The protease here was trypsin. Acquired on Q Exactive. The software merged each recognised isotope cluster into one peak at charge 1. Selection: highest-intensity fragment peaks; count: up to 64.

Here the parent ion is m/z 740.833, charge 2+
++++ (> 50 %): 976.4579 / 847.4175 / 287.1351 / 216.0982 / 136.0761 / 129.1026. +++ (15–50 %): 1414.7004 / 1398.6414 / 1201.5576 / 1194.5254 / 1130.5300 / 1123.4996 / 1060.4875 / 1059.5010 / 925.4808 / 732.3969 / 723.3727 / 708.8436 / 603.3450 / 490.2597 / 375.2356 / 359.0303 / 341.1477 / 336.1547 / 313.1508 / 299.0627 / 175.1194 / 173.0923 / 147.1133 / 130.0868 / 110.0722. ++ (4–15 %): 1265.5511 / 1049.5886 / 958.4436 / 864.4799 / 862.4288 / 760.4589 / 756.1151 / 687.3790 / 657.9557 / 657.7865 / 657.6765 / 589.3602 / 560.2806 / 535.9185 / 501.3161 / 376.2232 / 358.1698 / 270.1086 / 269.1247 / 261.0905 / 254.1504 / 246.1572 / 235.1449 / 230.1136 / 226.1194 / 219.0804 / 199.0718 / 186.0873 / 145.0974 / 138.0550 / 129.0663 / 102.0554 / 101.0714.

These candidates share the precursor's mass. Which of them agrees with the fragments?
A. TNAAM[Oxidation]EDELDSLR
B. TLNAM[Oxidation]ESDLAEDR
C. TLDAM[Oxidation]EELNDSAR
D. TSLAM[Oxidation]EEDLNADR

A, namely TNAAM[Oxidation]EDELDSLR.

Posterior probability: 99%
Ions assigned: immonium E (102.0554) | y1 (175.1194) | internal NA (186.0873) | b2-NH3 (199.0718) | b2 (216.0982) | internal AM[Oxidation] (219.0804) | b3-H2O (269.1247) | b3-NH3 (270.1086) | b3 (287.1351) | b4-NH3 (341.1477) | b4 (358.1698) | y3 (375.2356) | y4 (490.2597) | y5 (603.3450) | y6 (732.3969) | y7 (847.4175) | y8-H2O (958.4436) | y8 (976.4579) | y9-CH4SO (1059.5010) | y9 (1123.4996) | y10-CH4SO (1130.5300) | y10 (1194.5254) | y11 (1265.5511)